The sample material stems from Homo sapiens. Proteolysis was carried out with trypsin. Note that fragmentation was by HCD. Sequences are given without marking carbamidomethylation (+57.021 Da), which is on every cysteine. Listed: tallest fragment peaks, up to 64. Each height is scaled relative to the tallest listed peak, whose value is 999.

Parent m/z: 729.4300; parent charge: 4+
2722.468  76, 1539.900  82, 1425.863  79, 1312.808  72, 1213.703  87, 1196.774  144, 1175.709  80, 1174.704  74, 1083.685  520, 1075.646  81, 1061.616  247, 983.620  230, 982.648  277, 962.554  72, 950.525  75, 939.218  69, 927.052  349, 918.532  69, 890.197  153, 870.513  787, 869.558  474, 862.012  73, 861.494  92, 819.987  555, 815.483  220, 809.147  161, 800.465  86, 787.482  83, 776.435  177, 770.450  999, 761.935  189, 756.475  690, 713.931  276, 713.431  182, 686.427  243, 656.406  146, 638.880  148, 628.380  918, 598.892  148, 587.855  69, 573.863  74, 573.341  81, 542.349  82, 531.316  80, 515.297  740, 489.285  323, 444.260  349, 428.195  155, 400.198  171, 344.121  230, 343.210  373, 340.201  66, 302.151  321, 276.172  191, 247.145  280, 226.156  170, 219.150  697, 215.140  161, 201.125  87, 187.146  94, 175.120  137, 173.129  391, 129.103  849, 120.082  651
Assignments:
| m/z | ion |
|---|---|
| 770.450 | y14++ |
| 628.380 | y6 |
| 870.513 | y16++ |
| 515.297 | y5 |
| 219.150 | a2 |
| 756.475 | y7 |
| 120.082 | imm. F |
| 819.987 | y15++ |
| 1083.685 | y10 |
| 869.558 | y8 |
| 173.129 | SI-CO internal |
| 343.210 | y3 |
| 927.052 | y17++ |
| 444.260 | y4 |
| 489.285 | b4 |
| 247.145 | b2 |
| 982.648 | y9 |
| 713.931 | y13++ M+1 |
| 1061.616 | b9 |
| 686.427 | PKFSIL internal |
| 344.121 | NND internal |
| 276.172 | FK internal |
| 761.935 | y14-NH3++ |
| 713.431 | y13++ |
| 226.156 | PK internal |
| 215.140 | LT internal |
| 809.147 | y22+++ |
| 890.197 | b24+++ |
| 598.892 | y11++ |
| 656.406 | y12++ |
| 1196.774 | y11 |
| 175.120 | y1 |
| 187.146 | LT-CO internal |
| 861.494 | b7 |
| 201.125 | SI internal |
| 800.465 | b21+++ |
| 1539.900 | y14 |
| 542.349 | y10++ |
| 573.341 | PKFSI internal |
| 531.316 | b9++ |
| 1175.709 | b10 M+1 |
| 1425.863 | y13 |
| 1174.704 | b10 |
| 587.855 | b10++ |
| 918.532 | y17-NH3++ |
| 340.201 | KNP internal |
Top hit: VFKNPKFSILTVNNDITLLKLATPAR with an M+1 precursor
Match confidence: 90%
Molecular formula: C135H225N35O36
Share of listed intensity explained: 81%
Cleavages seen: 20 of 25
Measured neutral mass: 2913.691 Da (M+1 peak)
Residues whose order the peaks leave open: V1-F2, K3-N4, P5-F7, S8-I9